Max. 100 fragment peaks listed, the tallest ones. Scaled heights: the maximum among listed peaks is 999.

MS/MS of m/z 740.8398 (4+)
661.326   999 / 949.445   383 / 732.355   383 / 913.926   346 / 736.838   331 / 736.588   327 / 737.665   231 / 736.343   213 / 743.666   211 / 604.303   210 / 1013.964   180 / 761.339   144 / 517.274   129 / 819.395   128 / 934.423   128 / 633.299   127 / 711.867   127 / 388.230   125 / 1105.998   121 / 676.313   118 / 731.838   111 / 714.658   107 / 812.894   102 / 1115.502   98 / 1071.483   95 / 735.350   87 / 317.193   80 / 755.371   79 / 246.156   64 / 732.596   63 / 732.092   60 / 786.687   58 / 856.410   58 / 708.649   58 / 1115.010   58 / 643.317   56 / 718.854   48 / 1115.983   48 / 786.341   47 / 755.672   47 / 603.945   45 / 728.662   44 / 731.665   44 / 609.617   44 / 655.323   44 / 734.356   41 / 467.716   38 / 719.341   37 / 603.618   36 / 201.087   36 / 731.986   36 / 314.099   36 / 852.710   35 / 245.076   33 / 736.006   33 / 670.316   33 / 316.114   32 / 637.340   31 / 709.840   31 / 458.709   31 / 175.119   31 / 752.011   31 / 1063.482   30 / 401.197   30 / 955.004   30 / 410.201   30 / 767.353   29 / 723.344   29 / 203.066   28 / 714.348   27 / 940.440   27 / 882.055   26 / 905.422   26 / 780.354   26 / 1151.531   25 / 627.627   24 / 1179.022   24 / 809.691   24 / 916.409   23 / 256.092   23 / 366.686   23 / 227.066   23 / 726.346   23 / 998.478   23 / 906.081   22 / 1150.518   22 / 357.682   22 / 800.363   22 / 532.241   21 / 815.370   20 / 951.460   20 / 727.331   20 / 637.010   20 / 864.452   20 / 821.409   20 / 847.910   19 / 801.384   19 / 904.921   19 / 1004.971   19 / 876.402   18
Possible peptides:
- GGSGQRRPPTWEISDSDAEDSAGSEAAAR, 0.99
Modifications: none; Error: +0.3 ppm; Explained intensity: 68%; Order not fixed by the main ion series: G1-E12, S14-D15
Fragment ions:
  175.119 y1 +R
  246.156 y2 +A
  317.193 y3 +A
  388.230 y4 +A
  517.274 y5 +E
  604.303 y6 +S
  661.326 y7 +G
  366.686 y8^2 +A
  819.395 y9 +S
  410.201 y9^2
  934.423 y10 +D
  467.716 y10^2
  532.241 y11^2 +E
  655.323 b12^2
  711.867 b13^2 +I
  812.894 b15^2 +SD
  856.410 b16^2 +S
  913.926 b17^2 +D
  609.617 b17^3
  949.445 b18^2 +A
  633.299 b18^3
  1013.964 b19^2 +E
  676.313 b19^3
  1071.483 b20^2 +D
  714.658 b20^3
  743.666 b21^3 +S
  1150.518 b22^2 +A
  1179.022 b23^2 +G
  815.370 b24^3 +S
  882.055 b26^3 +EA
  643.317 y7-18
  714.348 y8-18
  357.682 y8-18^2
  801.384 y9-18
  401.197 y9-18^2
  916.409 y10-18
  458.709 y10-18^2
  904.921 b17-18^2
  940.440 b18-18^2
  1105.998 b21-18^2
  736.343 prec-18^4
  736.588 prec-17^4
  201.087 internal-AE
  203.066 internal-SD
  227.066 internal-ED-18
  245.076 internal-ED
  316.114 internal-DAE
  736.838 prec-17^4 M+1
  905.422 b17-18^2 M+1

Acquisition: Sample conditions: run type: standard. Fragmentation: HCD. Sample: chemically synthesised peptides.